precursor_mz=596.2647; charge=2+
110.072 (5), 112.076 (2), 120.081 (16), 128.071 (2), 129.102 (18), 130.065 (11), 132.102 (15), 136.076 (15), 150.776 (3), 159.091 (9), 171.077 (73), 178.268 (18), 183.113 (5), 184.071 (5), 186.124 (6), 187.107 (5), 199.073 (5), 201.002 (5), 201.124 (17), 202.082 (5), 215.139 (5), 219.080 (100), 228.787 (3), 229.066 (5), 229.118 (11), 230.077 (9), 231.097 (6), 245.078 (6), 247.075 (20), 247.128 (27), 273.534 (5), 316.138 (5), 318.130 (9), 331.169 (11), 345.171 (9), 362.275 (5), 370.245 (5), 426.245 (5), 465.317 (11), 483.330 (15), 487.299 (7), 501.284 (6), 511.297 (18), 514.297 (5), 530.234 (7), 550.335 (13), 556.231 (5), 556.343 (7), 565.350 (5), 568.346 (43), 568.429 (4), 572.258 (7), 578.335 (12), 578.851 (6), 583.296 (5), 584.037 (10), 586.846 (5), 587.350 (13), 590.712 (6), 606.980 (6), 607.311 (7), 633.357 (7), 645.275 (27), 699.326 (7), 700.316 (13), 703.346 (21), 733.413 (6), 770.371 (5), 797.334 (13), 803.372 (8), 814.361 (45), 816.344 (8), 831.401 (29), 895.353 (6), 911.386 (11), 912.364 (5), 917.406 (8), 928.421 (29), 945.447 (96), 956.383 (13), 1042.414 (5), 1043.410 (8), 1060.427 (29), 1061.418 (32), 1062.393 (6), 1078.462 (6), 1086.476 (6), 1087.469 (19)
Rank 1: DMNQRWNDL
P(correct): 99%
Alternative assignments: -
PTMs: none; Theoretical neutral mass: 1190.5139 Da; Precursor mass error: +0.8 ppm; Share of listed intensity explained: 38%; Source protein: Utrophin (UTRN, P46939); Residues: 2535-2543; Observed mass: 1190.515 Da; Stretches of unproven order: D1-M2, W6-N7
Marked peaks: 219.080 [a(2)] | 945.447 [y(7)] | 928.421 [y(7)-17] | 831.401 [y(6)] | 1060.427 [b(8)] | 645.275 [b(5)] | 247.128 [y(2)] | 703.346 [y(5)] | 247.075 [b(2)] | 132.102 [y(1)] | 229.118 [y(2)-18] | 159.091 [imm W] | 1043.410 [b(8)-17] | 530.234 [y(4)-17] | 572.258 [internal-RWND] | 229.066 [b(2)-18] | 1042.414 [b(8)-18]

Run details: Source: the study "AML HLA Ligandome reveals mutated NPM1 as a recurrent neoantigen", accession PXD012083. Species sampled: Homo sapiens. Sample details: clinical group: acute myeloid leukemia; extract: HLA-bound peptides (immunoprecipitation). Enzyme: none (no digestion step). Method used for fragmentation: HCD.